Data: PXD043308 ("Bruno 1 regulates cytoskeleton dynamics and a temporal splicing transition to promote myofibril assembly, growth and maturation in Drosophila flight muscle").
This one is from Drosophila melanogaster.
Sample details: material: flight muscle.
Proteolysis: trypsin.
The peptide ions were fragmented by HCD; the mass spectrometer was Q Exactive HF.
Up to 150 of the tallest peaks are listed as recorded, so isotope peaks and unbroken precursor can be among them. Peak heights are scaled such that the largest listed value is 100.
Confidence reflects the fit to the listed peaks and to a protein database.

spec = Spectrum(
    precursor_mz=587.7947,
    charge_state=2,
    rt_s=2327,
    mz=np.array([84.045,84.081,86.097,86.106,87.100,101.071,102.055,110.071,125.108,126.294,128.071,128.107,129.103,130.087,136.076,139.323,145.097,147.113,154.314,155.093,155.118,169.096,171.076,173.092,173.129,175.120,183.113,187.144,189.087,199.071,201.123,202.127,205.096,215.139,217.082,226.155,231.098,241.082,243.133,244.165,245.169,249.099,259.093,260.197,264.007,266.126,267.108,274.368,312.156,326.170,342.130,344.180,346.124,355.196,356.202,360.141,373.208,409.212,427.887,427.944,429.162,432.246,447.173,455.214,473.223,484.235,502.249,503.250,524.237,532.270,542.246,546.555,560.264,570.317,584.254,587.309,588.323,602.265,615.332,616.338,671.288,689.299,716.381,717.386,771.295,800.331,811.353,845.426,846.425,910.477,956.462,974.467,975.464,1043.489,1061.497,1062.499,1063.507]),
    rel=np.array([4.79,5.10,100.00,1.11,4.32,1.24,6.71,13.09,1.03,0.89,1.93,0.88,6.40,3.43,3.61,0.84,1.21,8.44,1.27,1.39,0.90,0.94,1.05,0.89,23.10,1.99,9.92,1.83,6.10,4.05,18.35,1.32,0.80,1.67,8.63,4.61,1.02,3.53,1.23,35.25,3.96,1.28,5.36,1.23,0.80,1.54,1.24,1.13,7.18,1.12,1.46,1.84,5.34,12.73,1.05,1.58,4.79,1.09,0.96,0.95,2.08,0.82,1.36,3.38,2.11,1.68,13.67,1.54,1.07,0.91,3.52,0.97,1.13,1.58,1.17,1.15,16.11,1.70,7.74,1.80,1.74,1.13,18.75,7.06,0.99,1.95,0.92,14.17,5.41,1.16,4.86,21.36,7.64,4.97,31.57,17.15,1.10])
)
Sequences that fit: {"ISEETIEEPK": "99%"}
Mods: none; Matched intensity: 85%; Bonds covered: 9 of 9; Protein's organism: Drosophila melanogaster
Identified fragments:
imm. E-18 84.045
imm. K-17 84.081
imm. L/I 86.097
imm. L/I iso1 87.100
imm. E 102.055
y1-18 129.103
y1-17 130.087
y1 147.113
a2 173.129
b2-18 183.113
internal TI-28 187.144
internal SE-28 189.087
internal SE-18 199.071
b2 201.123
b2 iso1 202.127
internal TI 215.139
internal SE 217.082
y2-18 226.155
internal ET 231.098
internal EE-18 241.082
internal IE 243.133
y2 244.165
y2 iso1 245.169
internal EE 259.093
b3-18 312.156
internal ETI-18 326.170
internal EET-18 342.130
internal ETI 344.180
internal SEE 346.124
y3-18 355.196
y3-18 iso1 356.202
internal EET 360.141
y3 373.208
internal SEET 447.173
internal EETI 473.223
y4-18 484.235
y4 502.249
y4 iso1 503.250
b5-18 542.246
y5 615.332
y5 iso1 616.338
y6 716.381
y6 iso1 717.386
y7 845.426
y7 iso1 846.425
y8-18 956.462
y8 974.467
y8 iso1 975.464
y9-18 1043.489
y9 1061.497
y9 iso1 1062.499
y9 iso2 1063.507